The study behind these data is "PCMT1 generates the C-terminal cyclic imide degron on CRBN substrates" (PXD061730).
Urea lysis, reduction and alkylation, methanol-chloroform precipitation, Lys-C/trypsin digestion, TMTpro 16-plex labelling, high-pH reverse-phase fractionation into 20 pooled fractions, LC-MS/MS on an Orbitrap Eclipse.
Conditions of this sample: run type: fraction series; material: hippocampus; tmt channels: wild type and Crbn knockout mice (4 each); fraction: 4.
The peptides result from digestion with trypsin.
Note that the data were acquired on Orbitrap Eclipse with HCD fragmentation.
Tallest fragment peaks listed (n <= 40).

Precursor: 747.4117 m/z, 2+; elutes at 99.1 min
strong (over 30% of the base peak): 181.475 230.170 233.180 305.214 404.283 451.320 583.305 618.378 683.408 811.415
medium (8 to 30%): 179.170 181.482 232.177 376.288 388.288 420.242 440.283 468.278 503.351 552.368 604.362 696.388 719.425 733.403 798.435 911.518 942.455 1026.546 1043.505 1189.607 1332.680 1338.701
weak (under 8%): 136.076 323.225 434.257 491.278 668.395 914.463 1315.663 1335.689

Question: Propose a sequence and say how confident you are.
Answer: (tmtpro)-YDIDMTK(tmtpro)
ID confidence: 99%

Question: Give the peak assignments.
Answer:
mz,ion
583.305,b2
811.415,b4
305.214,cleaved tag
451.320,y1
683.408,y3
468.278,b1
552.368,y2
942.455,b5
440.283,a1
798.435,y4
911.518,y5
696.388,b3
1026.546,y6
1043.505,b6
136.076,immonium Y
914.463,a5
668.395,a3